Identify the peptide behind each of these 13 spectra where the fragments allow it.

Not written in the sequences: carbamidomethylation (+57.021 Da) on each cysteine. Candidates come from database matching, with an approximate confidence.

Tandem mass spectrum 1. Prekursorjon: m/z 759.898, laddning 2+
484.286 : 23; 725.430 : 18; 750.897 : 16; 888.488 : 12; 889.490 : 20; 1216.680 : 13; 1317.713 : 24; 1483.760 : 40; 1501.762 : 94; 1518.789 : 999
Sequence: NSTNK[+86.0368]YQLSIHK [toss-up, 40%]; or another sequence or form [toss-up, 60%]
Peak identities: y4 484.286; y6 725.430; precursor-H2O^2 750.897; y7 888.488; y9 1216.680; y10 1317.713; precursor 1518.789

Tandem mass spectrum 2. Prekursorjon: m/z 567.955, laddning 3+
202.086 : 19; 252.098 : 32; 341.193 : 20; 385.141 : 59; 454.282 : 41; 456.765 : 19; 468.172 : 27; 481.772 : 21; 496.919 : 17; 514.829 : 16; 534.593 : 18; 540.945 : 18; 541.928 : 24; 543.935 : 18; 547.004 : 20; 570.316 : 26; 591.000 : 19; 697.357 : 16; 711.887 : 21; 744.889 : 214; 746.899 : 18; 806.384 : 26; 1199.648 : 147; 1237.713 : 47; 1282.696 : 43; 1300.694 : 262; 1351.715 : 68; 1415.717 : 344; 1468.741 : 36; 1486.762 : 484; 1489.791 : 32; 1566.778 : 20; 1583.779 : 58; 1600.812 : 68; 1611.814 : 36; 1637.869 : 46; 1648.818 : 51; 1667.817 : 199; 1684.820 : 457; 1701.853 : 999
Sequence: TNADTDGM[+15.9949]VK[+86.0368]ILGHK [very likely, 85%]; or another sequence or form [long shot, 15%]
PTMs: oxidation on M8 and hydroxyisobutyrylation on K10
Taxon: Mus musculus
Peak identities: y3 341.193; b4-NH3 385.141; y4 454.282; y10 1199.648; y11-H2O 1282.696; y11 1300.694; y12 1415.717; y13-H2O 1468.741; y13 1486.762; y14-NH3 1583.779; y14 1600.812; precursor 1701.853

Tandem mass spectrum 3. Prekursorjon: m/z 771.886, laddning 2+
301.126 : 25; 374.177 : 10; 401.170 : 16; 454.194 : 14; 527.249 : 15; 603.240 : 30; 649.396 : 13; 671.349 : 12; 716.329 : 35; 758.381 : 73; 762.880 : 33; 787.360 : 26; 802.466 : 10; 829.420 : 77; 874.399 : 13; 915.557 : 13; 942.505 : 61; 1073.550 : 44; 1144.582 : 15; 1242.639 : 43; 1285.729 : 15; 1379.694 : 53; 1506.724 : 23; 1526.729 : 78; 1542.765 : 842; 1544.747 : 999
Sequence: YHSDDYIK[+86.0368]FLR [toss-up, 40%]; or another sequence or form [toss-up, 60%]
Peak identities: b2 301.126; y4 649.396; precursor-H2O^2 762.880; y9 1242.639; y10 1379.694; precursor 1542.765

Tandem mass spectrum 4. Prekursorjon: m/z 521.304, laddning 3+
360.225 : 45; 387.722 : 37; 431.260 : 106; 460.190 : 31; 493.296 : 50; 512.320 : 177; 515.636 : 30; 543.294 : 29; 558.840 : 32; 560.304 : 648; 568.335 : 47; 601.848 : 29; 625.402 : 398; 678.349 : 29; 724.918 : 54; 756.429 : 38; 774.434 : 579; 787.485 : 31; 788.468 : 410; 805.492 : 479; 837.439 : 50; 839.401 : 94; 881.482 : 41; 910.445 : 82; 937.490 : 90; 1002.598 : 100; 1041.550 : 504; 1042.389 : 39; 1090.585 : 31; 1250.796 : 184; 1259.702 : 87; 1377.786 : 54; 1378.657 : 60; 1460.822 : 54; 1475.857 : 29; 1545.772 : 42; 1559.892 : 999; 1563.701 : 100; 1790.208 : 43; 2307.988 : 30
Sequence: RLIELYK[+86.0368]EAGVGK [very likely, 90%]
PTMs: hydroxyisobutyrylation on K7
Taxon: Mus musculus
Peak identities: y4 360.225; y7^2 387.722; y5 431.260; b7-NH3^2 493.296; b4 512.320; y6 560.304; b9^2 601.848; b5 625.402; y7-H2O 756.429; y7 774.434; b6 788.468; y8 937.490; b7 1002.598; b10 1259.702

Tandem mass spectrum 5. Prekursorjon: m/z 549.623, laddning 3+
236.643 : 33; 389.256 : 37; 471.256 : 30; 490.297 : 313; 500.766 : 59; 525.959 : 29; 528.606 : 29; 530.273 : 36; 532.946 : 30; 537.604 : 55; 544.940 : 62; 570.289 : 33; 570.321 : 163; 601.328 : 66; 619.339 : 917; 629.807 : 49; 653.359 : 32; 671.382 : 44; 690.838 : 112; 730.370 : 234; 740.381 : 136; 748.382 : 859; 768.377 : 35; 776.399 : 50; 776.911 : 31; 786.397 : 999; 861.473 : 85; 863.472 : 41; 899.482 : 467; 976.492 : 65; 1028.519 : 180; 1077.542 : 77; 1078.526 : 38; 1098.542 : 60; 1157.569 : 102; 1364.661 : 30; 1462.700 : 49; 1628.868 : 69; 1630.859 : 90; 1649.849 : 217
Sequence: KGPSTVTDLEETK[+86.0368]R [very likely, 90%]
PTMs: hydroxyisobutyrylation on K13
Taxon: Mus musculus
Peak identities: y3-H2O^2 236.643; y2 389.256; b5 471.256; y3 490.297; y8-H2O^2 530.273; b11-H2O^2 570.289; b6 570.321; y4-H2O 601.328; y4 619.339; b12^2 629.807; b7-H2O 653.359; y5-H2O 730.370; y5 748.382; b8-H2O 768.377; b8 786.397; y6 861.473; b9 899.482; y7 976.492; b10 1028.519; y8 1077.542; b11 1157.569

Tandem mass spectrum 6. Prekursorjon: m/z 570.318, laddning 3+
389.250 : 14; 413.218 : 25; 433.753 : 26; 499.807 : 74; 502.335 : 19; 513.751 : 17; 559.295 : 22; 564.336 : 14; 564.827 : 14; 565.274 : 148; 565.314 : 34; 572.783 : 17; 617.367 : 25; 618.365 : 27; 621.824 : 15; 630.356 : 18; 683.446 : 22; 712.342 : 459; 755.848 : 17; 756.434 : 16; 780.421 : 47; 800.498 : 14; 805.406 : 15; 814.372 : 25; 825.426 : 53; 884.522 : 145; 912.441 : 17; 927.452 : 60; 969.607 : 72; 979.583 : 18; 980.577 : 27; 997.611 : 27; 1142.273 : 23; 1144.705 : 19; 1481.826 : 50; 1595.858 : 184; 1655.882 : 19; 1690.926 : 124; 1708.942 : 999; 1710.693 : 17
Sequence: INKLK[+86.0368]NSLFDFQR [likely, 65%]; or INK[+86.0368]LKNSLFDFQR [long shot, 25%]
The fragments leave the site open.
Taxon: Mus musculus
Peak identities, assuming the first: y6^2 413.218; b7-H2O^2 433.753; y8^2 513.751; y4 565.274; b10^2 630.356; b5 683.446; y5 712.342; y6 825.426; b7 884.522; a8 969.607; b8-H2O 979.583; b8-NH3 980.577; b8 997.611; y11 1481.826; y12 1595.858; precursor 1708.942

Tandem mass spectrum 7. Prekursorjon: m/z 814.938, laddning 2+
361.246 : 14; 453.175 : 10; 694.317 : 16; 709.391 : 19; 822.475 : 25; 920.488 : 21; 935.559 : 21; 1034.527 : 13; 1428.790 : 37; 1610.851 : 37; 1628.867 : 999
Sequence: AEHDQLLLNYAK[+86.0368]K [toss-up, 40%]; or another sequence or form [toss-up, 60%]
Peak identities: y2 361.246; b4 453.175; b6 694.317; y5 709.391; y6 822.475; b8 920.488; y7 935.559; b9 1034.527; y11 1428.790; precursor 1628.867

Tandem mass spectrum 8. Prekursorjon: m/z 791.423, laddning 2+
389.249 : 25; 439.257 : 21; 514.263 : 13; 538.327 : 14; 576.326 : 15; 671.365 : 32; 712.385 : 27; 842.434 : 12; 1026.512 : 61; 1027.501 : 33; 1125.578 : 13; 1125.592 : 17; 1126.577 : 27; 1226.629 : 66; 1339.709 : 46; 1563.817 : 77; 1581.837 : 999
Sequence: ELLTVGQEHWK[+86.0368]R [very likely, 85%]; or another sequence or form [long shot, 15%]
PTMs: hydroxyisobutyrylation on K11
Taxon: Mus musculus
Peak identities: y2 389.249; b4-H2O 439.257; b5-H2O 538.327; y4 712.385; y7 1026.512; y8 1125.578; y9 1226.629; y10 1339.709; precursor 1581.837

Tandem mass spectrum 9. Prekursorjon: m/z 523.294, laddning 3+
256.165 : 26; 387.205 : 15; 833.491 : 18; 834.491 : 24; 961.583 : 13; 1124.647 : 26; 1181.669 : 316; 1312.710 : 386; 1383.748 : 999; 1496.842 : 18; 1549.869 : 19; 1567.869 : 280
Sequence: ALAMGYKPK[+86.0368]AYLR [very likely, 85%]; or another sequence or form [long shot, 15%]
PTMs: hydroxyisobutyrylation on K9
Taxon: Mus musculus
Peak identities: b3 256.165; b4 387.205; y6 833.491; y7 961.583; y8 1124.647; y9 1181.669; y10 1312.710; y11 1383.748; y12 1496.842; precursor 1567.869

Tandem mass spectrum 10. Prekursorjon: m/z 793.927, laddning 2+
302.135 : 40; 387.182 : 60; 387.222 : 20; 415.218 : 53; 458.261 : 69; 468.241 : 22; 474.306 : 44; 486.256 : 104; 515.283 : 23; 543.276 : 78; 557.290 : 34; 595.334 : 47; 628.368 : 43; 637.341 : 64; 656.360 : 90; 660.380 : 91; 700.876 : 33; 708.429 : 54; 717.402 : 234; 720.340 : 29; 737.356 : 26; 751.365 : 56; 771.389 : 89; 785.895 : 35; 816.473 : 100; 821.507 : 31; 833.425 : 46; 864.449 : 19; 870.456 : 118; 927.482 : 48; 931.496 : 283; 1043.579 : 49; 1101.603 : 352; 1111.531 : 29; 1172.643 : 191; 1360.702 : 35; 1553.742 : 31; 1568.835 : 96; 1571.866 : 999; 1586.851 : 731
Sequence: VSDLAGLDVGWK[+72.0211]VR [likely, 75%]; or another sequence or form [long shot, 25%]
Peak identities: b3 302.135; a4 387.222; b4 415.218; a5 458.261; b5-H2O 468.241; y3 474.306; b5 486.256; a6 515.283; b6 543.276; a7 628.368; b7 656.360; y4 660.380; y12^2 700.876; y5 717.402; b8 771.389; y6 816.473; b9 870.456; b10 927.482; y7 931.496; y9 1101.603; y10 1172.643; precursor 1586.851

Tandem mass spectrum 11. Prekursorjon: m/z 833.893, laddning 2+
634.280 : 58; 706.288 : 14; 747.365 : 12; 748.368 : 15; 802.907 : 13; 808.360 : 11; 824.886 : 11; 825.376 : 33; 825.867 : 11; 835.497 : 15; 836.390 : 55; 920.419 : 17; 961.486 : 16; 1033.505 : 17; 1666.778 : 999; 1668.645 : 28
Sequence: LQGEM[+15.9949]MK[+86.0368]LSEENR [long shot, 20%]; or LQGEMM[+15.9949]K[+86.0368]LSEENR [long shot, 20%]; or another sequence or form [toss-up, 60%]
The fragments leave the site open.
Peak identities, assuming the first: y5 634.280; b6 706.288; y6 747.365; precursor-H2O^2 824.886; precursor-NH3^2 825.376; b7 920.419; y7 961.486; b8 1033.505; precursor 1666.778

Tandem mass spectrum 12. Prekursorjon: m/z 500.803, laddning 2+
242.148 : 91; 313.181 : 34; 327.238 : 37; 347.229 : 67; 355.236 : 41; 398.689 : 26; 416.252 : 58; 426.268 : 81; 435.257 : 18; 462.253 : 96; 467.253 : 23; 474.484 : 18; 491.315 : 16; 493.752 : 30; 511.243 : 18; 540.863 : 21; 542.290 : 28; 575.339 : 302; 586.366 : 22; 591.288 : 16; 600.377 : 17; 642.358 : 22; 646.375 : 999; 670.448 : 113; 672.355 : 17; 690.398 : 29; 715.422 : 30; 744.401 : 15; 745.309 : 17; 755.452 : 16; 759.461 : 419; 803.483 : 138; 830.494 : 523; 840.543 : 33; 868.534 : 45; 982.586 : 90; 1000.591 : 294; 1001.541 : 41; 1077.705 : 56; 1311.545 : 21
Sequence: GLAIALDK[+72.0211]K [toss-up, 60%]; or GLAIALDKK[+72.0211] [long shot, 10%]; or another sequence or form [long shot, 30%]
The fragments leave the site open.
Peak identities, assuming the first: b3 242.148; a4 327.238; y2 347.229; b4 355.236; b5 426.268; y3 462.253; y4 575.339; y5 646.375; y6 759.461; y7 830.494

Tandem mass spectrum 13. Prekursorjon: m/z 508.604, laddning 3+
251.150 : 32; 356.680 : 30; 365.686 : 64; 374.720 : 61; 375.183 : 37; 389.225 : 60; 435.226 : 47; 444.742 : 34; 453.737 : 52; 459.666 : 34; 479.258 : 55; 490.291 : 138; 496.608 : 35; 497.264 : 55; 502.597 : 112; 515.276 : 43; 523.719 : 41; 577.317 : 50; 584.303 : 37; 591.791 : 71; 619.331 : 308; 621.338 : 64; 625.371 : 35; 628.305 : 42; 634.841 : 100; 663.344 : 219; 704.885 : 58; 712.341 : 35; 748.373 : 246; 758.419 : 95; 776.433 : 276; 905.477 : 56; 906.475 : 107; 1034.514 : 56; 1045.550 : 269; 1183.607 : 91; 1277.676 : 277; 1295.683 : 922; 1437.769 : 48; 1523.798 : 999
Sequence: DLLHPSLEEEK[+86.0368]K [very likely, 85%]; or another sequence or form [long shot, 15%]
PTMs: hydroxyisobutyrylation on K11
Taxon: Mus musculus
Peak identities: internal LH 251.150; y5-H2O^2 365.686; b4 479.258; y3 490.291; precursor-H2O^3 502.597; y4 619.331; b6 663.344; y11^2 704.885; y5 748.373; b7-H2O 758.419; b7 776.433; b8 905.477; b9 1034.514; y8 1045.550; y10-H2O 1277.676; y10 1295.683; precursor 1523.798

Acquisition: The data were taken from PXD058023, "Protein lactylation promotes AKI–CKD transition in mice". Derived from Mus musculus. The study asks whether protein lactylation drives the transition from acute kidney injury to chronic kidney disease in mice. Severe and moderate ischemic AKI models (35 or 25 min bilateral renal ischemia) were compared, and the lactylome of kidney tissue was profiled over time after injury. Proteolysis was carried out with trypsin. The mass spectrometer was timsTOF Pro. Charge deconvolution was applied to those fragments whose charge was readable.